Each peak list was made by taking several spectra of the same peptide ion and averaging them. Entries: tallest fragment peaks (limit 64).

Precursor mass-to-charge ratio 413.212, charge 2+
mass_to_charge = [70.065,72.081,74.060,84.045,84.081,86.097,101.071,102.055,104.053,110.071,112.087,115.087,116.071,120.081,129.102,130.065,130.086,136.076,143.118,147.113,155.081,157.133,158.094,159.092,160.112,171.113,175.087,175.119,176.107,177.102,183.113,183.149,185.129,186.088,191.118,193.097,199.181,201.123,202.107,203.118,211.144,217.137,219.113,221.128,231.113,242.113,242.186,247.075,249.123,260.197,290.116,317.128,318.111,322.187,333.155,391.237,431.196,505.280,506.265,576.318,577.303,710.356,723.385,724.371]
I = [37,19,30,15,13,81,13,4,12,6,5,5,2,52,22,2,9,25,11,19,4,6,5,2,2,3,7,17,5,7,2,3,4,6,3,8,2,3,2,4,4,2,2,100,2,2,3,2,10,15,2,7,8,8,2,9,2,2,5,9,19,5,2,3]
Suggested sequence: TFAN[+0.9840]MLK
Reliability: 99%
Molecular formula: C37H60N8O11S
From protein: Magnesium-transporting ATPase, P-type 1 (mgtA, P0ABB8)
Protein positions: 691-697
Explained peaks: 74.060 (a1); 84.081 (immonium K-NH3); 86.097 (immonium L/I); 104.053 (immonium M); 120.081 (immonium F); 129.102 (y1-H2O); 130.086 (y1-NH3); 147.113 (y1); 191.118 (int. FA-CO); 219.113 (int. FA); 221.128 (a2); 231.113 (b2-H2O); 242.186 (y2-H2O); 247.075 (int. N[+0.9840]M); 249.123 (b2); 260.197 (y2); 318.111 (int. AN[+0.9840]M); 391.237 (y3); 431.196 (int. AN[+0.9840]ML); 506.265 (y4); 577.303 (y5); 724.371 (y6)

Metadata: The sample under study is from Escherichia coli. Acquired with HCD fragmentation.